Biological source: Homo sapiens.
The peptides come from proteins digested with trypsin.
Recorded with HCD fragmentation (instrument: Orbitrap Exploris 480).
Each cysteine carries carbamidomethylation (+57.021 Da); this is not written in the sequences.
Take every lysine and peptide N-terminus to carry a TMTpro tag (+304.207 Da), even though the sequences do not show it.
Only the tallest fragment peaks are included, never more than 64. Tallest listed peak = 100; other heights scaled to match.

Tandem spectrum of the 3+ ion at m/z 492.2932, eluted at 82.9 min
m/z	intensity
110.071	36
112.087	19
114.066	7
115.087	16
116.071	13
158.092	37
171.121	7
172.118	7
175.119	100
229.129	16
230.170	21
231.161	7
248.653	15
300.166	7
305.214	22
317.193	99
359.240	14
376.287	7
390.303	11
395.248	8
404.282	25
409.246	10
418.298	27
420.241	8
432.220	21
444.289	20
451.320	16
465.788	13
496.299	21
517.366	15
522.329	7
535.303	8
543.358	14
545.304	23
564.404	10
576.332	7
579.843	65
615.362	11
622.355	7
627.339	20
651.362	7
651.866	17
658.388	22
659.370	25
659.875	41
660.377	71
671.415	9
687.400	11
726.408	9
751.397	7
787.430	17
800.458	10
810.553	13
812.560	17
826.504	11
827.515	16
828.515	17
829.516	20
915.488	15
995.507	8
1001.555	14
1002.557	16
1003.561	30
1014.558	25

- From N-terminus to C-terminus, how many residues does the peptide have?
  10 residues.

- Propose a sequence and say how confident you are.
  RVQELLDAAR (almost certain)

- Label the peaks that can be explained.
  175.12: y1, 317.19: y3, 579.84: b7^2, 158.09: y1-NH3, 1014.56: y9, 545.30: y5, 305.21: whole tag, 658.39: y6, 432.22: y4, 112.09: immonium R-NH3, 787.43: y7, 229.13: y2-NH3, 915.49: y8, 543.36: b2-NH3, 465.79: b5^2, 615.36: b8^2, 409.25: b4^2, 800.46: b4-NH3, 671.42: b3-NH3, 231.16: b1^2, 522.33: b6^2, 300.17: y3-NH3
Probably mixed in: IM(ox)GEVMHALR [z=3] - 359.24: y3, 496.30: y4, 622.36: b3, 627.34: y5, 726.41: y6, 751.40: b4